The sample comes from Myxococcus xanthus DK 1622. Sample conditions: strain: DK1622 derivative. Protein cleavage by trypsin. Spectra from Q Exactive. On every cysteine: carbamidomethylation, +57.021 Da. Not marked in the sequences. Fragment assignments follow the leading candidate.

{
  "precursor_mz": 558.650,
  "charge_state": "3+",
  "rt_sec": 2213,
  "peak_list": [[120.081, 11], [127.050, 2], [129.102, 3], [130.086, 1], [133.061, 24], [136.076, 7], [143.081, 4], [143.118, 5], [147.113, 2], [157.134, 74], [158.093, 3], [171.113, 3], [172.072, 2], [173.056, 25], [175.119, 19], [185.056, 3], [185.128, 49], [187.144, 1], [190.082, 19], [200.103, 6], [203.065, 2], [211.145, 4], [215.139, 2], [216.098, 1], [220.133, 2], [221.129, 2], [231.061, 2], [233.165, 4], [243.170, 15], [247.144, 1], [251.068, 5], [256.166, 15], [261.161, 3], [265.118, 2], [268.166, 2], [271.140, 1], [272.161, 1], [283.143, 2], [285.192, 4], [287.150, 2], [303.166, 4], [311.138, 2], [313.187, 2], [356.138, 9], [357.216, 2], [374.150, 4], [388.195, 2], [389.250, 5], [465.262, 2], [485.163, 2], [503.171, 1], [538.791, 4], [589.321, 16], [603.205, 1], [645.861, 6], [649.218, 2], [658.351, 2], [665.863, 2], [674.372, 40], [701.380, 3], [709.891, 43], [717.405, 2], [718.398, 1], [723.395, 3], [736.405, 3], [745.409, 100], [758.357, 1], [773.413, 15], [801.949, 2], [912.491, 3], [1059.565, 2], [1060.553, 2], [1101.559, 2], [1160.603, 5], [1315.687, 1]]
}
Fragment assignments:
ion	m/z
Imm-F	120.081
internal-AA	143.081
internal-GI-CO	143.118
a2	157.134
y1-NH3	158.093
internal-GI	171.113
y1	175.119
b2	185.128
internal-IT-CO	187.144
internal-AAG	200.103
internal-IT	215.139
b3	256.166
internal-GIT	272.161
y5++	303.166
internal-LAAG	313.187
y3	389.250
y8++	465.262
y9++	538.791
y10++	589.321
y11++	645.861
y6-H2O	658.351
y12-NH3++	665.863
y12++	674.372
y13-NH3++	701.380
y13++	709.891
y14-H2O++	736.405
y14++	745.409
y7	773.413
y15++	801.949
y8-NH3	912.491
y9-NH3	1059.565
y10-NH3	1160.603
Putative IDs:
* ALAAGITFRPASETIR, 99%
Explained intensity: 72%
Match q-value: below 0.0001
Protein match: NAD dependent epimerase/dehydratase family (MXAN_0533, Q1DEX1)
Taxon: Myxococcus xanthus
Precursor neutral mass: 1672.928 Da
Residues whose order the peaks leave open: P10-A11, S12-E13, T14-I15